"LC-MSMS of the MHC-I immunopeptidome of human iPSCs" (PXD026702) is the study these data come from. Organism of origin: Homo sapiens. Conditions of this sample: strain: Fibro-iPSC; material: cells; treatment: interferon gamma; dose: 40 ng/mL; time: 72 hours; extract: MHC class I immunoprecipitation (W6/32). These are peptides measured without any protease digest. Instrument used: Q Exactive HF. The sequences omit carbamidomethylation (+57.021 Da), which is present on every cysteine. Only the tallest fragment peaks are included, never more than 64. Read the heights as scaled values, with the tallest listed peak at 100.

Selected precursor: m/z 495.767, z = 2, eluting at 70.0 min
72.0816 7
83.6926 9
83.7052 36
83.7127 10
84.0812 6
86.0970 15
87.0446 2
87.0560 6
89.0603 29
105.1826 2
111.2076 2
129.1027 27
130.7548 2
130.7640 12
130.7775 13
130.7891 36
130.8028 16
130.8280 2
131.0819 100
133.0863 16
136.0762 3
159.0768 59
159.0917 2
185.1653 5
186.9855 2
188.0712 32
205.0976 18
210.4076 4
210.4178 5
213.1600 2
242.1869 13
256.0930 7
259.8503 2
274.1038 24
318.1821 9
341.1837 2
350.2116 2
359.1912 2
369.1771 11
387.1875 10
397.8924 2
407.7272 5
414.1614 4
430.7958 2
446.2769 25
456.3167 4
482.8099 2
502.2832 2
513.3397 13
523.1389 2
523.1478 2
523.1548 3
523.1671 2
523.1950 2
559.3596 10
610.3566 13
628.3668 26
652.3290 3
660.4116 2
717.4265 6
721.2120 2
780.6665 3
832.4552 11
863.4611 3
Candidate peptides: {"SADGTIKLW": 0.95}
Mods: none
Formula: C45H71N11O14
Calculated mass: 989.5182 Da
Matched intensity: 47%
Backbone bonds with an ion: 7 of 8
Measured neutral mass: 989.519 Da
Order not fixed by the main ion series: S1-A2
Marked peaks: [(84.0812, "imm K-17"), (86.0970, "imm L/I"), (131.0819, "a2"), (159.0768, "b2"), (159.0917, "imm W"), (205.0976, "y1"), (242.1869, "IK internal"), (256.0930, "b3-18"), (274.1038, "b3"), (318.1821, "y2"), (350.2116, "y6-18^2"), (387.1875, "DGTI internal"), (407.7272, "y7-18^2"), (414.1614, "b5-18"), (446.2769, "y3"), (456.3167, "TIKL internal"), (559.3596, "y4"), (660.4116, "y5"), (717.4265, "y6"), (832.4552, "y7")]